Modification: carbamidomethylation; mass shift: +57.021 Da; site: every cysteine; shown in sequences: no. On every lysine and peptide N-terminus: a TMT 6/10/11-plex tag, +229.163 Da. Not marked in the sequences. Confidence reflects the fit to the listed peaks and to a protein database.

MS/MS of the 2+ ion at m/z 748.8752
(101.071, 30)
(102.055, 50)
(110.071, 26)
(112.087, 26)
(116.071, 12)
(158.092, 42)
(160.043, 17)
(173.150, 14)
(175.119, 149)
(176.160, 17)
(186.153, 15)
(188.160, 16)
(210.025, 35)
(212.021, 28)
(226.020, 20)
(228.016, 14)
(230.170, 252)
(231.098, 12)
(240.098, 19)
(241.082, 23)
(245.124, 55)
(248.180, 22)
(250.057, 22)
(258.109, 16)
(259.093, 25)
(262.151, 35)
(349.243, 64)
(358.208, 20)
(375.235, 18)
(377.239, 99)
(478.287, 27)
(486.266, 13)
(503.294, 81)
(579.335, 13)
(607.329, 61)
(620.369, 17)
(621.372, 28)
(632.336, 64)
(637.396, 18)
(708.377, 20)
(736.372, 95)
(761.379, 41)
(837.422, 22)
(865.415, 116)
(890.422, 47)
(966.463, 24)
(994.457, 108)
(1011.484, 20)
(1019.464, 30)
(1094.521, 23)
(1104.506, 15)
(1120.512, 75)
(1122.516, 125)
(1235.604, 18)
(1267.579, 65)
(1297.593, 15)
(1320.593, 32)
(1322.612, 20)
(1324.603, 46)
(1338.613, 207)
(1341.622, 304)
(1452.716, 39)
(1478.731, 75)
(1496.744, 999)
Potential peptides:
- FTEEEEQLSR, probability 99%
PTMs: only the fixed ones; Molecular formula: C61[13C]4H102N15[15N]O24; Precursor error: +0.1 ppm; Bond coverage: 9 of 9; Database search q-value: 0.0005; Organism: Homo sapiens; Order not fixed by the main ion series: none
Fragment assignments:
101.071	imm Q
102.055	imm E
112.087	imm R-17
158.092	y1-17
175.119	y1
230.170	whole tag
245.124	y2-17
262.151	y2
349.243	a1
358.208	y3-17
375.235	y3
377.239	b1
478.287	b2
486.266	y4-17
503.294	y4
579.335	a3
607.329	b3
632.336	y5
708.377	a4
736.372	b4
761.379	y6
837.422	a5
865.415	b5
890.422	y7
966.463	a6
994.457	b6
1019.464	y8
1094.521	a7
1104.506	b7-18
1120.512	y9
1122.516	b7
1235.604	b8
1496.744	precursor

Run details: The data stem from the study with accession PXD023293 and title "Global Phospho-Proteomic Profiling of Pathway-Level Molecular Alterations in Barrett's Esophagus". In terms of species, the sample is from Homo sapiens. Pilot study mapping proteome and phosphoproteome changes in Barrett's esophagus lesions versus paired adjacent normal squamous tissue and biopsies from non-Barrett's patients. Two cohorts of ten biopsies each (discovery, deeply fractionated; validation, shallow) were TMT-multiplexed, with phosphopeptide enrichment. The sample: material: esophageal biopsy; multiplexed: Barrett's esophagus, paired adjacent normal and non-Barrett's control biopsies. Protease for the digest: trypsin. Acquired on Q Exactive HF-X. Note that fragments of known charge are reported as if singly charged.